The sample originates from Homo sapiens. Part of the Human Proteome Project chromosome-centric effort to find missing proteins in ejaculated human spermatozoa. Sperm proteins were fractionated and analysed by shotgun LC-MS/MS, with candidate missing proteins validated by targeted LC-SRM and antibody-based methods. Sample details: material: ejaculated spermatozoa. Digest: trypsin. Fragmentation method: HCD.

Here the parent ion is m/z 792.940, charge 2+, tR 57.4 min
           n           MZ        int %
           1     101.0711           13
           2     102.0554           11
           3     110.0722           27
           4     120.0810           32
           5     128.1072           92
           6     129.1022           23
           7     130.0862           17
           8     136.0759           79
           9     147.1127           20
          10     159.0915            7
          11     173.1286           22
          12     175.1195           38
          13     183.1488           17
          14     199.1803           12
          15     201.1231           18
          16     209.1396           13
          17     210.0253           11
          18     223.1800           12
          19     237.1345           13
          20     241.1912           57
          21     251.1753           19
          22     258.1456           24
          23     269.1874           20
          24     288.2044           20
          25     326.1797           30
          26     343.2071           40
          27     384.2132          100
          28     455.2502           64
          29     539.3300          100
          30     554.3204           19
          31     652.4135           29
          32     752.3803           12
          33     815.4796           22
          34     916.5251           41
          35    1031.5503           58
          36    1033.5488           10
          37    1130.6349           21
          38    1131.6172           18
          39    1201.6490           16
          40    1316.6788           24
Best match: [Acetyl]-LLDAVDTYIPVPAR
Posterior probability: 0.90
Next best: none
Molecular formula: C73H117N17O22; Theoretical neutral mass: 1583.8559 Da; Intensity explained: 72%; Protein's organism: Homo sapiens; Precursor neutral mass: 1583.865 Da; Order not shown by the fragments: L1-L2, P10-V11, P12-A13
Peak assignments: 128.1072 (a1) | 136.0759 (Imm-Y) | 175.1195 (y1) | 241.1912 (a2) | 251.1753 (b2-18) | 269.1874 (b2) | 326.1797 (y3-17) | 343.2071 (y3) | 384.2132 (b3) | 455.2502 (b4) | 539.3300 (y5) | 554.3204 (b5) | 652.4135 (y6) | 752.3803 (b7-18) | 815.4796 (y7) | 916.5251 (y8) | 1031.5503 (y9) | 1130.6349 (y10) | 1201.6490 (y11) | 1316.6788 (y12)